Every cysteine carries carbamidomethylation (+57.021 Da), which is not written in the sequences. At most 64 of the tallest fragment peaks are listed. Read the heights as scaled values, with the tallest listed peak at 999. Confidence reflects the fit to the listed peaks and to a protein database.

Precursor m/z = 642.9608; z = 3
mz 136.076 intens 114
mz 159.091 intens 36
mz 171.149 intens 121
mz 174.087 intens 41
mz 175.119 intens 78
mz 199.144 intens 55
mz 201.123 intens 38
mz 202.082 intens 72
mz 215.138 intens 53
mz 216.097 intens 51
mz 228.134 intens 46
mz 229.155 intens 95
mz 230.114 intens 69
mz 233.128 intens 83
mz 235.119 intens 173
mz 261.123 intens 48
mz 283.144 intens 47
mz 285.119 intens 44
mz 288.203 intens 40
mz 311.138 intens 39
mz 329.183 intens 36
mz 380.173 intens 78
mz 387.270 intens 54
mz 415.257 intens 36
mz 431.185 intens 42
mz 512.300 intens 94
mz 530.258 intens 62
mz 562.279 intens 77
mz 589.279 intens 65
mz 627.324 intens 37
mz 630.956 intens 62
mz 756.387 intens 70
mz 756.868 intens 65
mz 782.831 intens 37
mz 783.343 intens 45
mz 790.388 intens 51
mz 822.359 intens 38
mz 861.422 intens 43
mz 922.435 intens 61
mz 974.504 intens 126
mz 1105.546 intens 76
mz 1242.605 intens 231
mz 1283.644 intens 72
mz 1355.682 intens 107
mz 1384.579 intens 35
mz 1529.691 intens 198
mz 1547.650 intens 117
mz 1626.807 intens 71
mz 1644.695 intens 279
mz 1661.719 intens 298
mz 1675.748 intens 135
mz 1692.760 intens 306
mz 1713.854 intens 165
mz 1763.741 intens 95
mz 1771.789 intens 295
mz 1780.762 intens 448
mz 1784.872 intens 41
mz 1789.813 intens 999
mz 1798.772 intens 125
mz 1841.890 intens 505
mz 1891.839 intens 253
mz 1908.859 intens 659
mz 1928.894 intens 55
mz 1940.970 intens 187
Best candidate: not identified
Precursor neutral mass: 1925.861 Da

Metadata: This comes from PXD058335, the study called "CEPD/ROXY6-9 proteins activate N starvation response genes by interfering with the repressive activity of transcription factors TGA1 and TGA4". Sample origin: Arabidopsis thaliana. Experimental condition: strain: Col-0; material: root; treatment: biotin 150 µM, 1 h; extract: streptavidin pull-down of biotinylated proteins. Protein cleavage by trypsin. Note that the instrument was Q Exactive HF. Fragment m/z values are singly charged equivalents where a charge could be assigned, and as recorded otherwise.